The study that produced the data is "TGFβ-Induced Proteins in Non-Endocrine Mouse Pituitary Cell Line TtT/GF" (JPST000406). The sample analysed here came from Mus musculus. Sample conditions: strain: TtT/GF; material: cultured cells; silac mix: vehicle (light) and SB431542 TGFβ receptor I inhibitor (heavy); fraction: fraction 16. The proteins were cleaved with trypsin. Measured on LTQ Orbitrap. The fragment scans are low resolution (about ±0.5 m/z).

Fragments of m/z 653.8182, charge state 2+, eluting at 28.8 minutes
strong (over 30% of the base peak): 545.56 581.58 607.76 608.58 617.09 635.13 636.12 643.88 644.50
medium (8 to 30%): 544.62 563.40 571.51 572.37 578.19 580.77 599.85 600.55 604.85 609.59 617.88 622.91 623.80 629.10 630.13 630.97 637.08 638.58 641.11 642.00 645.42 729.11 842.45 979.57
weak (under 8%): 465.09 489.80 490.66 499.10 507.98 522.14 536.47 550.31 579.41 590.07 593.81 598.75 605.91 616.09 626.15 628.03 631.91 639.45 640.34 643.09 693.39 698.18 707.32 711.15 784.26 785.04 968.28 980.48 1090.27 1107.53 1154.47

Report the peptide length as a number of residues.
A total of 10 residues.

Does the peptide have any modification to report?
Yes. On the peptide: carbamidomethylation on C8 and a heavy SILAC label on K10.

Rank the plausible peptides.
{"AQQHIETC[+57.0215]WK[+6.0201]": "99%"}

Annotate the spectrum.
465.09 b4, 499.10 y3, 578.19 b5, 644.50 parent-H2O²⁺, 707.32 b6, 711.15 y5-H2O, 729.11 y5, 842.45 y6, 968.28 b8, 979.57 y7, 980.48 y7+i, 1107.53 y8, 1154.47 b9

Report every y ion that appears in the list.
y3, y5, y6, y7 and y8.